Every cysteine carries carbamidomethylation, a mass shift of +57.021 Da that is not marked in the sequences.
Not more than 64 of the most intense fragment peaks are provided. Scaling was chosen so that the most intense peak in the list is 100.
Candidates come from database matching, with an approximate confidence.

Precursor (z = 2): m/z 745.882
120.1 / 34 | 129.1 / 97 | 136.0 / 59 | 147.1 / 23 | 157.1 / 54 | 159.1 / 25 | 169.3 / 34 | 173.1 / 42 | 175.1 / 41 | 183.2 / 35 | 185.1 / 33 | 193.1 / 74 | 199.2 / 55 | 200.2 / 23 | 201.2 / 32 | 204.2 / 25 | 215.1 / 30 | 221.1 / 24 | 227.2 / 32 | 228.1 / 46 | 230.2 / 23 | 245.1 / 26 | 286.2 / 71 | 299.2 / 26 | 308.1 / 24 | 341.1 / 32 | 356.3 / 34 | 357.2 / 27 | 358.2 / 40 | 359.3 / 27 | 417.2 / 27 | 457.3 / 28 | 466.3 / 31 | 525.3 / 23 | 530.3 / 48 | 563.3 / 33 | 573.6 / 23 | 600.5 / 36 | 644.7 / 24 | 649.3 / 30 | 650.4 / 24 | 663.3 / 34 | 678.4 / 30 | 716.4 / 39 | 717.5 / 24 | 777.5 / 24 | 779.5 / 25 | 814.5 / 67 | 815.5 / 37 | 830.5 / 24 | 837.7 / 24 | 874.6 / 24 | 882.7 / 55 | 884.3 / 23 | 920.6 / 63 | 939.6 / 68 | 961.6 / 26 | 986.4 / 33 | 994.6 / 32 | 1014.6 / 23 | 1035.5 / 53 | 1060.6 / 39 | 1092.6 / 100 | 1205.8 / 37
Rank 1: GVEIGDGFSVINQR [99%]
PTMs: none; Elemental formula: C64H103N19O22; Calculated mass: 1489.7525 Da; Intensity explained: 30%; Protein match: Chorismate synthase (aroC, P57198); Position in protein: 242-255; Neutral mass: 1489.749 Da; Order not shown by the fragments: G1-V2, G7-F8, S9-V10, N12-Q13
Marked peaks:
1092.6 y(10)
129.1 a(2)
286.2 b(3)
920.6 y(8)
157.1 b(2)
1035.5 y(9)
530.3 y(4)
175.1 y(1)
716.4 y(6)
1205.8 y(11)
120.1 imm F
417.2 y(3)
961.6 b(10)
717.5 y(6) 13C

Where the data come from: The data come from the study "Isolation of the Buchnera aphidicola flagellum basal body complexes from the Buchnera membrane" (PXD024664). Species: Buchnera aphidicola str. APS (Acyrthosiphon pisum). Tests a procedure to isolate flagellum basal body complexes from the membrane of the aphid endosymbiont Buchnera aphidicola. Samples were taken at five successive purification steps (lysate, pH 10, first spin, third spin, final pellet) and analysed by proteomics to follow the enrichment of flagellum-related proteins. Experimental condition: strain: APS (symbiont of Acyrthosiphon pisum); material: Buchnera cells isolated from pea aphids; host: Acyrthosiphon pisum line LSR1, 4th instar. The peptides result from digestion with trypsin. Instrument | Orbitrap Fusion. Expect fragment mass errors of up to 0.5 m/z.